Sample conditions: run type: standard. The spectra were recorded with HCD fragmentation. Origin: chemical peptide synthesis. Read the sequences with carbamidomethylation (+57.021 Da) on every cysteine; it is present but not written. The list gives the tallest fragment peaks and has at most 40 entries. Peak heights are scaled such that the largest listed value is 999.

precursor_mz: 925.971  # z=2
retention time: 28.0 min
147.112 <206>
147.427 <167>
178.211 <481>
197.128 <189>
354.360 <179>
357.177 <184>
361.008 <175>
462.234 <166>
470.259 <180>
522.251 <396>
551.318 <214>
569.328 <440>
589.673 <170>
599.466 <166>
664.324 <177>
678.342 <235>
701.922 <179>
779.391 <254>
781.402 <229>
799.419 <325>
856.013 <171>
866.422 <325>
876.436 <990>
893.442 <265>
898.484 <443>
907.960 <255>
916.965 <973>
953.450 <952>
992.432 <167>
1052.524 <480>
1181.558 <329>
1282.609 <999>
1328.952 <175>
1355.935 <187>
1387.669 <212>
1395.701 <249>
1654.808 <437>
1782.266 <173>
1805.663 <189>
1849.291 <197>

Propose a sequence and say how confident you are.
1. VPTGTITEVSSTGVNSSSK	firm, 99%

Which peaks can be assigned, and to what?
| m/z | ion |
|---|---|
| 147.112 | y(1) |
| 197.128 | b(2) |
| 357.177 | internal PTGT |
| 470.259 | internal PTGTI |
| 522.251 | y(5) |
| 551.318 | b(6)-H2O |
| 569.328 | b(6) |
| 678.342 | y(7) |
| 779.391 | y(8) |
| 781.402 | b(8)-H2O |
| 799.419 | b(8) |
| 866.422 | y(9) |
| 876.436 | y(18) 2+ |
| 898.484 | b(9) |
| 916.965 | precursor-H2O 2+ |
| 953.450 | y(10) |
| 1052.524 | y(11) |
| 1181.558 | y(12) |
| 1282.609 | y(13) |
| 1395.701 | y(14) |
| 1654.808 | y(17) |

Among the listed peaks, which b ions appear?
b2, b6, b8 and b9.